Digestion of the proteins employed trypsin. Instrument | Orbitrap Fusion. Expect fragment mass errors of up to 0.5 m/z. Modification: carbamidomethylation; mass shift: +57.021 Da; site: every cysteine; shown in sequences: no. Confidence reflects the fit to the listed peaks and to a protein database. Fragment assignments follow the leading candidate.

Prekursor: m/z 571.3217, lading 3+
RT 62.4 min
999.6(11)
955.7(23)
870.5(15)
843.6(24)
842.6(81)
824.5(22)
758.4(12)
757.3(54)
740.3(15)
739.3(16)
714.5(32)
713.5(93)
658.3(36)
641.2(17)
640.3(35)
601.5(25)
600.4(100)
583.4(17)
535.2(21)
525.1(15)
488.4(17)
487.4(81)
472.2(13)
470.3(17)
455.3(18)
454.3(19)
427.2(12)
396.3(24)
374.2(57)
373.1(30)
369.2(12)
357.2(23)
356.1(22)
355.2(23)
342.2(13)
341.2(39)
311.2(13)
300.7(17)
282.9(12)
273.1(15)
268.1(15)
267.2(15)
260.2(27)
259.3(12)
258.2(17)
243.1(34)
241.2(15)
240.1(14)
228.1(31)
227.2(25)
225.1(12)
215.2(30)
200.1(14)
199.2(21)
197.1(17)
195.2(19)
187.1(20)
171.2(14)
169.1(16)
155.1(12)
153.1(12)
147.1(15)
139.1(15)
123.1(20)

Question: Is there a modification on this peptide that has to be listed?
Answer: None to report.

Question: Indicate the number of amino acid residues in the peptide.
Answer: Its length is 15 residues.

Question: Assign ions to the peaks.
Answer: y1 +K (147.1) | y2 +L (260.2) | y3 +N (374.2) | y4 +L (487.4) | y5 +L (600.4) | y5++ (300.7) | y6 +I (713.5) | y7 +E (842.6) | y8 +L (955.7) | b2 +EG (187.1) | b6 (658.3) | b7 +V (757.3) | b8 +L (870.5) | b9 +E (999.6) | y5-NH3 (583.4) | b3-H2O (268.1) | b6-H2O (640.3) | a3 (258.2) | y4 isotope (488.4) | y5 isotope (601.5) | y6 isotope (714.5) | b7 isotope (758.4) | y7 isotope (843.6)

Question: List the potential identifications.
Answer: EGVQEDVLEILLNLK
How sure: very strong
Competing matches: none close

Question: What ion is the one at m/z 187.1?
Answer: m/z 187.1 = b2; the first 2 residues (EG), charge 1+.